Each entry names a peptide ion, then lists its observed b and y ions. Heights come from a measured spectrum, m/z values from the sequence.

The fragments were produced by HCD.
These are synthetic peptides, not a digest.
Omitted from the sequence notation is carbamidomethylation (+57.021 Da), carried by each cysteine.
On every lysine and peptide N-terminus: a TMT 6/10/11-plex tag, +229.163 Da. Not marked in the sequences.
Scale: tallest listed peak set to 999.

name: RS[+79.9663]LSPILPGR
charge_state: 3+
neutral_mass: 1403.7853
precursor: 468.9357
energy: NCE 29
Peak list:
	175.119/70 (y1)
	193.639/40 (b1^2+)
	277.138/270 (b2^2+)
	326.711/130 (y6^2+)
	329.193/170 (y3)
	333.681/30 (b3^2+)
	377.197/480 (b4^2+)
	386.271/20 (b1)
	425.723/10 (b5^2+)
	442.277/799 (y4)
	482.265/80 (b6^2+)
	538.807/90 (b7^2+)
	555.361/80 (y5)
	615.844/20 (b9^2+)
	652.414/999 (y6)
	739.446/100 (y7)
	753.386/10 (b4)
	852.530/60 (y8)

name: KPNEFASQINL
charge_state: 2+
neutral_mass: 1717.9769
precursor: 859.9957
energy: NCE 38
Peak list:
	132.102/20 (y1)
	246.145/160 (y2)
	359.229/30 (y3)
	537.821/589 (b5^2+)
	573.340/769 (b6^2+)
	587.428/659 (b1)
	616.856/769 (b7^2+)
	680.885/999 (b8^2+)
	737.427/120 (b9^2+)
	794.448/100 (b10^2+)
	798.524/30 (b3)
	927.566/80 (b4)
	1074.635/80 (b5)
	1145.672/90 (b6)
	1232.704/80 (b7)
	1360.763/80 (b8)

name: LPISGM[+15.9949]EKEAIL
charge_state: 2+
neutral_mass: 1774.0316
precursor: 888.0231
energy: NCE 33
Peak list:
	343.254/999 (b1)
	440.307/30 (b2)
	553.391/60 (b3)
	640.423/40 (b4)
	665.894/30 (b8^2+)
	697.445/10 (b5)
	716.900/100 (y11^2+)
	730.415/80 (b9^2+)
	765.934/160 (b10^2+)
	802.524/50 (y5)
	822.476/190 (b11^2+)
	931.566/20 (y6)
	973.523/10 (b7)
	1135.623/20 (y8)
	1222.655/30 (y9)
	1432.792/120 (y11)

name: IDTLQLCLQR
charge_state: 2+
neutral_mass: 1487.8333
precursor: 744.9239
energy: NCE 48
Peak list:
	175.119/999 (y1)
	303.178/180 (y2)
	343.254/370 (b1)
	345.192/10 (y5^2+)
	416.262/140 (y3)
	458.281/969 (b2)
	559.329/799 (b3)
	576.292/80 (y4)
	672.413/450 (b4)
	800.472/450 (b5)
	817.435/30 (y6)
	913.556/70 (b6)
	930.519/40 (y7)
	1031.567/110 (y8)
	1073.586/10 (b7)
	1146.594/30 (y9)

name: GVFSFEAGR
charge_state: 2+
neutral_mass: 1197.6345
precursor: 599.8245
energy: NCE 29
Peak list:
	175.119/290 (y1)
	232.140/30 (y2)
	287.192/100 (b1)
	303.178/869 (y3)
	386.260/220 (b2)
	432.220/20 (y4)
	533.328/170 (b3)
	579.289/60 (y5)
	620.361/240 (b4)
	666.321/130 (y6)
	767.429/250 (b5)
	813.389/290 (y7)
	896.472/999 (b6)
	912.457/130 (y8)
	967.509/280 (b7)
	1024.530/290 (b8)

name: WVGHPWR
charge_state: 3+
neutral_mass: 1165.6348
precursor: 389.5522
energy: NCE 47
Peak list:
	175.119/929 (y1)
	229.629/40 (y3^2+)
	361.198/450 (y2)
	416.250/999 (b1)
	458.251/350 (y3)
	515.318/230 (b2)
	572.339/140 (b3)
	595.310/10 (y4)
	652.331/10 (y5)

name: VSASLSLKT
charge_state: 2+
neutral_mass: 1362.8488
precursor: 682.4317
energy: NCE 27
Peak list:
	329.239/380 (b1)
	416.271/120 (b2)
	477.323/120 (y2)
	487.308/130 (b3)
	574.340/130 (b4)
	590.407/80 (y3)
	622.903/999 (b8^2+)
	677.440/280 (y4)
	687.424/200 (b5)
	774.456/120 (b6)
	790.524/120 (y5)
	877.556/270 (y6)
	887.540/130 (b7)
	948.593/160 (y7)
	1035.625/709 (y8)

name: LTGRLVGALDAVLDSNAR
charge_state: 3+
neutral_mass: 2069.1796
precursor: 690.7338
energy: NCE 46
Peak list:
	175.119/390 (y1)
	246.156/150 (y2)
	329.216/290 (b4^2+)
	343.254/150 (b1)
	444.302/50 (b2)
	447.231/849 (y4)
	463.803/40 (b7^2+)
	499.321/110 (b8^2+)
	501.323/80 (b3)
	555.863/50 (b9^2+)
	562.258/130 (y5)
	613.377/999 (b10^2+)
	648.896/300 (b11^2+)
	675.342/130 (y6)
	698.430/100 (b12^2+)
	774.410/80 (y7)
	812.485/80 (b14^2+)
	845.448/310 (y8)
	926.598/50 (b7)
	960.474/100 (y9)
	997.636/40 (b8)
	1201.617/110 (y12)
	1225.747/100 (b10)

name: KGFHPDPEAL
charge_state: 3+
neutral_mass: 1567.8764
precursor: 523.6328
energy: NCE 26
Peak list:
	132.102/80 (y1)
	203.139/90 (y2)
	396.263/20 (b3^2+)
	429.234/190 (y4)
	464.792/460 (b4^2+)
	513.318/10 (b5^2+)
	570.832/999 (b6^2+)
	619.358/10 (b7^2+)
	641.314/30 (y6)
	683.880/180 (b8^2+)
	719.398/120 (b9^2+)

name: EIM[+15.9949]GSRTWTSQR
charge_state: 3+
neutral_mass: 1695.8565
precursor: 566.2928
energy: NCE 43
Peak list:
	175.119/999 (y1)
	303.178/150 (y2)
	359.213/849 (b1)
	390.210/380 (y3)
	460.247/20 (b6^2+)
	467.746/210 (y7^2+)
	472.297/509 (b2)
	491.257/589 (y4)
	511.262/80 (y8^2+)
	539.773/180 (y9^2+)
	603.811/20 (b8^2+)
	619.332/30 (b3)
	676.354/30 (b4)
	677.337/500 (y5)
	763.386/30 (b5)
	778.384/310 (y6)

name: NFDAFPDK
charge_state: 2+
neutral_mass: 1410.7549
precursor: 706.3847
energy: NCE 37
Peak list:
	344.213/390 (b1)
	376.276/999 (y1)
	491.282/160 (b2)
	588.355/909 (y3)
	606.308/949 (b3)
	677.346/509 (b4)
	735.424/190 (y4)
	806.461/300 (y5)
	824.414/430 (b5)
	921.488/90 (y6)
	1036.494/130 (b7)
	1068.556/60 (y7)

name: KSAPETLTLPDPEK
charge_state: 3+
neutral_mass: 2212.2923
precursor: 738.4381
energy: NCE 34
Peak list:
	301.689/250 (y3^2+)
	337.734/20 (b2^2+)
	359.203/30 (y4^2+)
	373.252/90 (b3^2+)
	376.276/200 (y1)
	407.729/90 (y5^2+)
	421.779/10 (b4^2+)
	464.271/30 (y6^2+)
	486.300/190 (b5^2+)
	505.318/50 (y2)
	536.824/420 (b6^2+)
	587.428/30 (b1)
	593.366/420 (b7^2+)
	602.371/999 (y3)
	643.890/539 (b8^2+)
	674.460/20 (b2)
	700.432/80 (b9^2+)
	717.398/60 (y4)
	745.497/50 (b3)
	806.472/20 (b11^2+)
	814.451/310 (y5)
	927.535/30 (y6)
	971.593/20 (b5)
	1028.583/30 (y7)
	1072.640/20 (b6)
	1185.724/10 (b7)
	1286.772/20 (b8)
	1399.856/10 (b9)

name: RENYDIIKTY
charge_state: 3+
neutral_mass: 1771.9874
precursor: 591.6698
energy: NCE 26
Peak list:
	454.227/999 (b5^2+)
	640.387/200 (y3)
	745.940/200 (b8^2+)
	866.555/400 (y5)